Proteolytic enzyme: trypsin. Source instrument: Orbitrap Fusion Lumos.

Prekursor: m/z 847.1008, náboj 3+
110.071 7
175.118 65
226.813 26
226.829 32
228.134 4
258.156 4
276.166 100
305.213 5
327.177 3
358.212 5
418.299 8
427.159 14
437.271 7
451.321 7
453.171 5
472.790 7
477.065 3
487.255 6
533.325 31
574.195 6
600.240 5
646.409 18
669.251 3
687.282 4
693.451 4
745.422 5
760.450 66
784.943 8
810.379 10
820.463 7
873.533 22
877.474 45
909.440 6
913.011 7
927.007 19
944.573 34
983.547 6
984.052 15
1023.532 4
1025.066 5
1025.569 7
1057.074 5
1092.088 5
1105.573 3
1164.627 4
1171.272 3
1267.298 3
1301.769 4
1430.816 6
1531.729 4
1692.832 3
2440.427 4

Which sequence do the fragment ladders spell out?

The precursor ion (m/z 847.1008, charge 3+) has a neutral mass of 2538.281 Da.

The y ladder begins at 19.018 (water plus a proton) and is read from the C-terminus:
y1 175.118: +156.100 = R
y2 276.166: +101.048 = T
y3 427.159: +150.993 = C(+47.98)
y4 574.195: +147.036 = M(+15.99)
y5 687.282: +113.087 = L/I
Step from the last y ion to MH+: 1852.01 = a gap that this step does not resolve

Reading the b ions from the N-terminus, with a proton (1.007) as the start:
b1 418.299: +417.292 = L/I with the terminal +304.21
b2 533.325: +115.026 = D
b3 646.409: +113.084 = L/I
b4 760.450: +114.041 = N
b5 873.533: +113.083 = L/I
b6 944.573: +71.040 = A
b? 1301.769: +357.196 = a gap that this step does not resolve
b? 1430.816: +129.047 = E

From b 1430.816, y 687.282 and the neutral mass: 422.20 = a gap that this step does not resolve

From these steps alone: [TMTpro]-LDLNLA<357.196>E<422.20>LM[Oxidation]C[Trioxidation]TR. Each L may be isoleucine.

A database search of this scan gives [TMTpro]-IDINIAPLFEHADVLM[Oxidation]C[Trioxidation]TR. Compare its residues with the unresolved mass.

357.196 Da is PLF, whose residues add up to 357.205.
422.20 Da is HADV, whose residues add up to 422.191.
Total: 2538.278 Da calculated, 2538.281 Da from the precursor.

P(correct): 90%
Labelled peaks: y(2) = 276.166, b(4) = 760.450, y(1) = 175.118, b(13) 2+ = 877.474, b(6) = 944.573, b(2) = 533.325, b(5) = 873.533, b(14) 2+ = 927.007, b(3) = 646.409, y(3) = 427.159, b(1) = 418.299, H immonium = 110.071, b(10) = 1430.816, y(4) = 574.195, PLFE internal = 487.255, b(15) 2+ = 983.547, PLF internal = 358.212, b(16) 2+ = 1057.074, tag ion = 305.213, EHAD internal = 453.171, y(5) = 687.282, b(9) = 1301.769, IN internal = 228.134, y(2)-H2O = 258.156